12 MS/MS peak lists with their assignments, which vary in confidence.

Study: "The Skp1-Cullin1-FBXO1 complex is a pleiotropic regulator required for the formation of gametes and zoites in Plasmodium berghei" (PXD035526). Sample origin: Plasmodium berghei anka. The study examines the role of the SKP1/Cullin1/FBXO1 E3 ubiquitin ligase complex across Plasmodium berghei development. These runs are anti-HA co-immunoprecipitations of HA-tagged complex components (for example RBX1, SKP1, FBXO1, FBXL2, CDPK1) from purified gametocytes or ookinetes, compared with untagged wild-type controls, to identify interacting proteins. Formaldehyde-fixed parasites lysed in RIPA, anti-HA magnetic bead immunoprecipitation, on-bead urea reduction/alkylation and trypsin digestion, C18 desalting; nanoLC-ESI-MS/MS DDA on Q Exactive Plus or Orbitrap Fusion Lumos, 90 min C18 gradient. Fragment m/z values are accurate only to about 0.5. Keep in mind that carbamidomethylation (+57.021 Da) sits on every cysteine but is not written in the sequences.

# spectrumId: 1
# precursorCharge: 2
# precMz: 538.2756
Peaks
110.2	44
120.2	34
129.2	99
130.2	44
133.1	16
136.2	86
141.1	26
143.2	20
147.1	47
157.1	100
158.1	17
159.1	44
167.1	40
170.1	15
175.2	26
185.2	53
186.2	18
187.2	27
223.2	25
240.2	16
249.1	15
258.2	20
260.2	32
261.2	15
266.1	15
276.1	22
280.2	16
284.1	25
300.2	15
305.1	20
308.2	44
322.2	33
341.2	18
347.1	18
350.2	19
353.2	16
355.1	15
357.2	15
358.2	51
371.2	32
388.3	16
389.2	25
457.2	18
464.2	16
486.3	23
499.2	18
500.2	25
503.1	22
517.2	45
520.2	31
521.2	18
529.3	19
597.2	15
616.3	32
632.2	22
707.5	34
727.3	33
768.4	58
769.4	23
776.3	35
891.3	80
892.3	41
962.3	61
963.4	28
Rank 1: LADCVQEIK
P(correct): 99%
Backbone bonds with an ion: 8 of 8 | Precursor neutral mass: 1074.537 Da
Peak labels:
147.1: y1
260.2: y2
389.2: y3
517.2: y4
616.3: y5
776.3: y6
891.3: y7
962.3: y8
185.2: b2
300.2: b3
499.2: y4-H2O
500.2: y4-NH3
167.1: b2-H2O
157.1: a2
529.3: parent-H2O++
892.3: y7 isotope
963.4: y8 isotope

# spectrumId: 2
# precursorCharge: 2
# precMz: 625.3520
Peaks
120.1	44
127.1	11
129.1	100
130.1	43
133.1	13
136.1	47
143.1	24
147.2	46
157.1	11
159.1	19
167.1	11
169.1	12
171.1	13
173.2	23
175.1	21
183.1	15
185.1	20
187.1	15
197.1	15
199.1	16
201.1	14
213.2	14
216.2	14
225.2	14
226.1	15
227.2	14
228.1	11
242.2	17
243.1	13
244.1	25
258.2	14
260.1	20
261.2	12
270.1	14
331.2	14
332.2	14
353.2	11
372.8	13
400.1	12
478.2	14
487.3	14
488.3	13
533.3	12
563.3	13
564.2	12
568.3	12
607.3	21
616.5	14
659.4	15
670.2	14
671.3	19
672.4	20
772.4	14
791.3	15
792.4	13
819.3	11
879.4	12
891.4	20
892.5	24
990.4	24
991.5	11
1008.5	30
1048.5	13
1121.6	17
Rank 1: KLEQCIFALK
P(correct): 99%
Backbone bonds with an ion: 8 of 9 | Precursor neutral mass: 1248.689 Da
Peak labels:
147.2: y1
260.1: y2
331.2: y3
478.2: y4
879.4: y7
1008.5: y8
1121.6: y9
242.2: b2
659.4: b5
772.4: b6
990.4: b8
129.1: y1-H2O
225.2: b2-NH3
353.2: b3-H2O
891.4: a7
616.5: parent-H2O++
120.1: immonium F

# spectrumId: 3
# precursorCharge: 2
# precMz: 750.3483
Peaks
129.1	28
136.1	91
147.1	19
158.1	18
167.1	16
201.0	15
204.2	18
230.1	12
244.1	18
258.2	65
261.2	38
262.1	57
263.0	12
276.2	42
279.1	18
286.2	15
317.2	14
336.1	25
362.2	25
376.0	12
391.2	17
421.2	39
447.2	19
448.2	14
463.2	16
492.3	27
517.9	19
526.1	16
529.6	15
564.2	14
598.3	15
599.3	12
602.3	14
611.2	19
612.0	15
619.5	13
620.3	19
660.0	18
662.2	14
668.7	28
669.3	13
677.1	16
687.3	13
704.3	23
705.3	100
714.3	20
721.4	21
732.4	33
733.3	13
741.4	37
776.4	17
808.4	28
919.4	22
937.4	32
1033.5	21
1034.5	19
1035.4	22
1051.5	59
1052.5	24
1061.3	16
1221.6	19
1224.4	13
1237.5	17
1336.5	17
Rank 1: YN[+0.9840]GINESTKTDEK
P(correct): 99%
Backbone bonds with an ion: 11 of 12 | Precursor neutral mass: 1498.682 Da
Peak labels:
147.1: y1
276.2: y2
391.2: y3
492.3: y4
620.3: y5
721.4: y6
808.4: y7
937.4: y8
1051.5: y9
1221.6: y11
611.2: y11++
279.1: b2
336.1: b3
1224.4: b11
129.1: y1-H2O
258.2: y2-H2O
704.3: y6-NH3
919.4: y8-H2O
1033.5: y9-H2O
261.2: b2-H2O
262.1: b2-NH3
421.2: a4
602.3: y5-H2O or y11-H2O++
1336.5: y12 or b12-NH3
741.4: parent-H2O++
1052.5: y9 isotope

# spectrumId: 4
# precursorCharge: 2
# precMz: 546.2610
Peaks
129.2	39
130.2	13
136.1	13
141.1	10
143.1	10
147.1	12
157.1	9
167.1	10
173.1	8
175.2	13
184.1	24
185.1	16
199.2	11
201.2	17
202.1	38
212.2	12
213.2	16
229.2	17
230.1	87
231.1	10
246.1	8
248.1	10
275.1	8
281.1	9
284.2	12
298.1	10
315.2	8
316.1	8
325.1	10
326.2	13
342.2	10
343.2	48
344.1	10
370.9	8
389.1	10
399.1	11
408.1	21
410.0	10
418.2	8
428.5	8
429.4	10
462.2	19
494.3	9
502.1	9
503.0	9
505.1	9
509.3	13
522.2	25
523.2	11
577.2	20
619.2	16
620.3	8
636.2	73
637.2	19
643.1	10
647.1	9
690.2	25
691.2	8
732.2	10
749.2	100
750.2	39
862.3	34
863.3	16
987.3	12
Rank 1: NDIINNCTK
P(correct): 99%
Backbone bonds with an ion: 7 of 8 | Precursor neutral mass: 1090.507 Da
Peak labels:
147.1: y1
248.1: y2
408.1: y3
522.2: y4
636.2: y5
749.2: y6
862.3: y7
230.1: b2
343.2: b3
129.2: y1-H2O
505.1: y4-NH3
619.2: y5-NH3
325.1: b3-H2O
326.2: b3-NH3
202.1: a2
315.2: a3
523.2: y4 isotope
620.3: y5-NH3 isotope
637.2: y5 isotope
750.2: y6 isotope
863.3: y7 isotope

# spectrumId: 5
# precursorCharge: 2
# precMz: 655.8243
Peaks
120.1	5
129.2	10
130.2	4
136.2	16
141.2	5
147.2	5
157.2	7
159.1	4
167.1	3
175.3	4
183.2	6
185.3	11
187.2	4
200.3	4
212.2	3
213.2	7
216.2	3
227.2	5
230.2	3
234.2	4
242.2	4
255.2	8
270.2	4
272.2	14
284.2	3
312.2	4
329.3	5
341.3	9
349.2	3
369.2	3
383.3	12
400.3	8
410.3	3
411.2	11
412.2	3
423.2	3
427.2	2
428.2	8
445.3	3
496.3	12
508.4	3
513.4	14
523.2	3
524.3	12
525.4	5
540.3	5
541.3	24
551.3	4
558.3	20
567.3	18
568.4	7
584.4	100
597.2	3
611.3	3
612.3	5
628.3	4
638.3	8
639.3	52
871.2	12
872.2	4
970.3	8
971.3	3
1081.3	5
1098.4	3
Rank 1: VLQVSQCFDSK
P(correct): 99%
Backbone bonds with an ion: 7 of 10 | Precursor neutral mass: 1309.634 Da
Peak labels:
147.2: y1
234.2: y2
349.2: y3
496.3: y4
871.2: y7
970.3: y8
213.2: b2
341.3: b3
129.2: y1-H2O
216.2: y2-H2O
639.3: y5-NH3
423.2: b4-NH3
185.3: a2
120.1: immonium F
872.2: y7 isotope
971.3: y8 isotope

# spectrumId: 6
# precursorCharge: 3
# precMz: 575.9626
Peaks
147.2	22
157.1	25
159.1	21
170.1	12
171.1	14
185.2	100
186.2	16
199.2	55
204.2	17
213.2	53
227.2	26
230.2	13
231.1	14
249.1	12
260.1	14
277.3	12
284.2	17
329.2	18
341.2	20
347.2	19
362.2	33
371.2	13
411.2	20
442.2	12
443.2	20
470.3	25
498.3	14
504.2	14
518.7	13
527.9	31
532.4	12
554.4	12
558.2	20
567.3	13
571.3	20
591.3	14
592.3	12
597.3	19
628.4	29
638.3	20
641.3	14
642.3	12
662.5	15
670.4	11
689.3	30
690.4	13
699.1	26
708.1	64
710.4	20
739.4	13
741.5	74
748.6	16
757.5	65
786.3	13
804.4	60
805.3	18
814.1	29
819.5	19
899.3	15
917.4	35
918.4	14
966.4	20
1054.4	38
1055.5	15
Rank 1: VLVCSIHLN[+0.9840]GQYGHK
P(correct): 75%
Lower-ranked matches: VLVCSIHLNGQ[+0.9840]YGHK, 25%
The site of the modification is ambiguous.
Precursor neutral mass: 1724.866 Da
Peak labels for the leading candidate:
147.2: y1
341.2: y3
171.1: y3++
504.2: y4
689.3: y6
804.4: y7
917.4: y8
1054.4: y9
527.9: y9++
708.1: y12++
757.5: y13++
814.1: y14++
213.2: b2
185.2: a2
284.2: y2 or a3
690.4: y6 isotope
805.3: y7 isotope
918.4: y8 isotope
1055.5: y9 isotope

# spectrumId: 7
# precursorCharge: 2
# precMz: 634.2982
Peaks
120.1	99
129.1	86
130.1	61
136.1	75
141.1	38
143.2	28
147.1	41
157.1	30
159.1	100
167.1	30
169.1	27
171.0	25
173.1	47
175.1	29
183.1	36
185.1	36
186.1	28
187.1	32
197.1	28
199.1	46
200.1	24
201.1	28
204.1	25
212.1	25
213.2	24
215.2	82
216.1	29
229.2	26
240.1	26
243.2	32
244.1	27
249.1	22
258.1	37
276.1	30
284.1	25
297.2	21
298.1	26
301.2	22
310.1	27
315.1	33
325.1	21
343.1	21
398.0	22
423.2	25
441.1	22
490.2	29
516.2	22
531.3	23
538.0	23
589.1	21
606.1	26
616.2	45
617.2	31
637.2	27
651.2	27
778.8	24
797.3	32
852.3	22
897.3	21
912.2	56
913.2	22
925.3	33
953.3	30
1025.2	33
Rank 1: ELIDCFDVEK
P(correct): 99%
Backbone bonds with an ion: 7 of 9 | Precursor neutral mass: 1266.582 Da
Peak labels:
147.1: y1
276.1: y2
490.2: y4
637.2: y5
797.3: y6
912.2: y7
1025.2: y8
243.2: b2
129.1: y1-H2O
215.2: a2
120.1: immonium F
913.2: y7 isotope

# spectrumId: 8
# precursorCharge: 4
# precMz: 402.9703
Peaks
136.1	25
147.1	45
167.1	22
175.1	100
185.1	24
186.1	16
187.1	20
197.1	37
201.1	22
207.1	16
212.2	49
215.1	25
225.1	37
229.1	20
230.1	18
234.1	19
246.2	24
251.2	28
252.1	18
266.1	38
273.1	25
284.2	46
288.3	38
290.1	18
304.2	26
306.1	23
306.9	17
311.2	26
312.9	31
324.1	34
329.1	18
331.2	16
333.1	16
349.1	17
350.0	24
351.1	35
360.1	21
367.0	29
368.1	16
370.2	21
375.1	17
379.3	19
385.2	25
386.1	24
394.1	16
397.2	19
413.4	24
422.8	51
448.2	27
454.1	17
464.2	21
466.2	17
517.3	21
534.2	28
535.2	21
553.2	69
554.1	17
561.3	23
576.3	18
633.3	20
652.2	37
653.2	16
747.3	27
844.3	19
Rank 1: VSHNN[+0.9840]VLPNVHLHK
P(correct): 60%
Lower-ranked matches: VSHN[+0.9840]NVLPNVHLHK, 40%
The site of the modification is ambiguous.
Precursor neutral mass: 1607.852 Da
Peak labels for the leading candidate:
147.1: y1
284.2: y2
397.2: y3
534.2: y4
633.3: y5
422.8: y7++
187.1: b2
324.1: b3
553.2: b5
652.2: b6
266.1: y2-H2O
517.3: y4-NH3
306.1: b3-H2O
747.3: y6 or b7-H2O
844.3: y7 or b8-H2O
554.1: b5 isotope
653.2: b6 isotope

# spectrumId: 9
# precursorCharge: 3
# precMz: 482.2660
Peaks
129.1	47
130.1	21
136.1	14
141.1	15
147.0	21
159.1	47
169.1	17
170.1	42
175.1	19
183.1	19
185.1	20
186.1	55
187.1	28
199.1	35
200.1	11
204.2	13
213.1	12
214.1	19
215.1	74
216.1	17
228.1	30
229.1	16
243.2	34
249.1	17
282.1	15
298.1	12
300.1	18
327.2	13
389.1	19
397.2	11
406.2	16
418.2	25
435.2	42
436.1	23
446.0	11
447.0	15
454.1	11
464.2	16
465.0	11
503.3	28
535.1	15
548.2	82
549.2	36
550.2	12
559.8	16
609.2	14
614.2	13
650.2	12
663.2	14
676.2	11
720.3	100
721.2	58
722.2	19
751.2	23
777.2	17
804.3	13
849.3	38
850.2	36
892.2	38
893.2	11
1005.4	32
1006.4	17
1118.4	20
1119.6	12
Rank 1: INVIIDNKECVK
P(correct): 99%
Backbone bonds with an ion: 9 of 11 | Precursor neutral mass: 1443.776 Da
Peak labels:
147.0: y1
406.2: y3
535.1: y4
663.2: y5
777.2: y6
892.2: y7
1005.4: y8
503.3: y8++
1118.4: y9
559.8: y9++
609.2: y10++
327.2: b3
129.1: y1-H2O
228.1: b2 or y2-H2O
389.1: y6++ or y3-NH3
447.0: y7++ or b8-H2O++
650.2: b11++ or b6-H2O
893.2: y7 isotope
1006.4: y8 isotope
1119.6: y9 isotope

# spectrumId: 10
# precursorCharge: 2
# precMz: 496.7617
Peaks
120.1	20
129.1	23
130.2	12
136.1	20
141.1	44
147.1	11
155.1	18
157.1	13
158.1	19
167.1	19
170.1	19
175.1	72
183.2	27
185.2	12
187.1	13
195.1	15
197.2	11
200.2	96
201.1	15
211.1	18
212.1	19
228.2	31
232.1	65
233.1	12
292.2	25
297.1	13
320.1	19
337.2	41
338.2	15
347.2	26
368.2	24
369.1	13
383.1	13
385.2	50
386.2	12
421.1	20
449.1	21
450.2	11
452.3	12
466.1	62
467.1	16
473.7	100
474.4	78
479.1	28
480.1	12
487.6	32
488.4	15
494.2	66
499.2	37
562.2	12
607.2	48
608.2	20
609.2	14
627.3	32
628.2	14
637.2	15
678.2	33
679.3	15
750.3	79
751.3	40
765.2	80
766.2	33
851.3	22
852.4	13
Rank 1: NLSALFN[+0.9840]GR
P(correct): 99%
Backbone bonds with an ion: 7 of 8 | Precursor neutral mass: 991.509 Da
Peak labels:
175.1: y1
232.1: y2
347.2: y3
494.2: y4
607.2: y5
678.2: y6
765.2: y7
383.1: y7++
228.2: b2
499.2: b5
157.1: y1-H2O
158.1: y1-NH3
211.1: b2-NH3
297.1: b3-H2O
368.2: b4-H2O
200.2: a2
487.6: parent-H2O++
120.1: immonium F
608.2: y5 isotope
679.3: y6 isotope
766.2: y7 isotope

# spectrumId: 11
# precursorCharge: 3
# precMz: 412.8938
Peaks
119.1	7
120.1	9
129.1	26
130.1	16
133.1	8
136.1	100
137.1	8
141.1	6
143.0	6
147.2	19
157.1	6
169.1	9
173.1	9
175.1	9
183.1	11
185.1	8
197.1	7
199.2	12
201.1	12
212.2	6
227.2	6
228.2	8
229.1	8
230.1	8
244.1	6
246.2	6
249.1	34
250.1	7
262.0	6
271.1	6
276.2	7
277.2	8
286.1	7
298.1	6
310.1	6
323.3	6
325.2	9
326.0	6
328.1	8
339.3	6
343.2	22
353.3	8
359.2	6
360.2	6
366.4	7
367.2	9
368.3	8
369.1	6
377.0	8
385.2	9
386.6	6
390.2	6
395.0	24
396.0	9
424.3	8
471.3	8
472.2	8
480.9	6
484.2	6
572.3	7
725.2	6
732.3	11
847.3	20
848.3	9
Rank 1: YILDCTKPVK
P(correct): 99%
Backbone bonds with an ion: 8 of 9 | Precursor neutral mass: 1235.660 Da
Peak labels:
147.2: y1
246.2: y2
343.2: y3
471.3: y4
572.3: y5
732.3: y6
847.3: y7
424.3: y7++
480.9: y8++
277.2: b2
390.2: b3
229.1: y2-NH3
325.2: y3-H2O
249.1: a2
136.1: immonium Y
848.3: y7 isotope

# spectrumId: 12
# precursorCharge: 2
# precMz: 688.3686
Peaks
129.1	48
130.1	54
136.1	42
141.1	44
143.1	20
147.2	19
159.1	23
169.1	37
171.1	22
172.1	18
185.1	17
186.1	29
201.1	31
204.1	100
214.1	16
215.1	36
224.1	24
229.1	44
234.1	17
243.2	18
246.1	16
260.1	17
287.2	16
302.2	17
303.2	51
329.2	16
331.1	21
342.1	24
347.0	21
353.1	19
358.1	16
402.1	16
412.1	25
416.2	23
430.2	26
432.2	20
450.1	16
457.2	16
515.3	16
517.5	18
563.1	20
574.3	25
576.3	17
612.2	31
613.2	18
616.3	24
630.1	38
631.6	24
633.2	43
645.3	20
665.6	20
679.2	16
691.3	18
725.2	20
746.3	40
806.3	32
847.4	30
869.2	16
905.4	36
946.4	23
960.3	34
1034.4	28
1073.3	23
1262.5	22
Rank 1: IDLEVN[+0.9840]KIESSK
P(correct): 99%
Backbone bonds with an ion: 10 of 11 | Precursor neutral mass: 1374.723 Da
Peak labels:
147.2: y1
234.1: y2
450.1: y4
563.1: y5
691.3: y6
806.3: y7
905.4: y8
1034.4: y9
574.3: y10++
1262.5: y11
631.6: y11++
229.1: b2
342.1: b3
129.1: y1-H2O
432.2: y4-H2O
201.1: a2
679.2: parent-H2O++